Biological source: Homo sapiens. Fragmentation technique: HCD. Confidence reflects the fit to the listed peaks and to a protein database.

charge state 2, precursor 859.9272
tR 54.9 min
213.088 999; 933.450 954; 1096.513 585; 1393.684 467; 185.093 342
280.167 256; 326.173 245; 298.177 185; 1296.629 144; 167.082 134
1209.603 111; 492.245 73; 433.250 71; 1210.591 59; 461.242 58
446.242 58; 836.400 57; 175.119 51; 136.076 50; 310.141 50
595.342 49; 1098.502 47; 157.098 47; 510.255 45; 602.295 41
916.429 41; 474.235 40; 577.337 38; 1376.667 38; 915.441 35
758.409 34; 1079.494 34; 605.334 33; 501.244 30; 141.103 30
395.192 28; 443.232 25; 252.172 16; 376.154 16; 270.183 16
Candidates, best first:
#1 PDLPSIYPSFTYYR | 99%
Modifications: none; Formula: C83H115N17O23; Explained intensity: 82%; Measured neutral mass: 1717.840 Da; Stretches of unproven order: P1-D2, S9-F10
Labelled peaks:
y1+	175.119
y3+	501.244
y4+	602.295
y6+	836.400
y7+	933.450
y8+	1096.513
y9+	1209.603
y10+	1296.629
y11+	1393.684
b2+	213.088
b3+	326.173
b5+	510.255
y7-H2O+	915.441
y7-NH3+	916.429
y8-NH3+	1079.494
y11-NH3+	1376.667
b5-H2O+	492.245
b6-H2O+	605.334
a2+	185.093
a3+	298.177
internal PSIY	461.242
Y immonium	136.076